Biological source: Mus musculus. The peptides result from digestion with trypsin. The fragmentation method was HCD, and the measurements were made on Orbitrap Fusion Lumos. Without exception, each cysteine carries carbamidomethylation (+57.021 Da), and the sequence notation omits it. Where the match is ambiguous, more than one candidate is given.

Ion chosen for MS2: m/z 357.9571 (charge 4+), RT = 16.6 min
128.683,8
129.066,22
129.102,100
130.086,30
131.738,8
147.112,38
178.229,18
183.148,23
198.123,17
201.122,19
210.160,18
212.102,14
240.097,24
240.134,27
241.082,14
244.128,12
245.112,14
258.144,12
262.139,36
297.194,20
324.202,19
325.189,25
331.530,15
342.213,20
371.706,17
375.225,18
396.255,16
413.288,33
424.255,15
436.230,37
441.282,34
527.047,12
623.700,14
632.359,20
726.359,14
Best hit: KVNVVEQEKIDK [very high]
Elemental formula: C62H109N17O21
Intensity explained: 67%
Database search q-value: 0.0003
Measured neutral mass: 1427.799 Da
Residues the ladder does not order: K1-N3, V5-Q7, E8-K9
Fragment annotation:
128.683,8 [unassigned]
129.066,22 [unassigned]
129.102,100 [y1-18]
130.086,30 [y1-17]
131.738,8 [unassigned]
147.112,38 [y1]
178.229,18 [unassigned]
183.148,23 [unassigned]
198.123,17 [unassigned]
201.122,19 [unassigned]
210.160,18 [b2-18]
212.102,14 [unassigned]
240.097,24 [unassigned]
240.134,27 [int(EK-18)]
241.082,14 [unassigned]
244.128,12 [y2-18]
245.112,14 [y2-17]
258.144,12 [int(EK)]
262.139,36 [y2]
297.194,20 [unassigned]
324.202,19 [b3-18]
325.189,25 [b3-17]
331.530,15 [unassigned]
342.213,20 [b3]
371.706,17 [y6-18(2+)]
375.225,18 [y3]
396.255,16 [unassigned]
413.288,33 [a4]
424.255,15 [b4-17]
436.230,37 [y7-18(2+)]
441.282,34 [b4]
527.047,12 [unassigned]
623.700,14 [unassigned]
632.359,20 [y5]
726.359,14 [unassigned]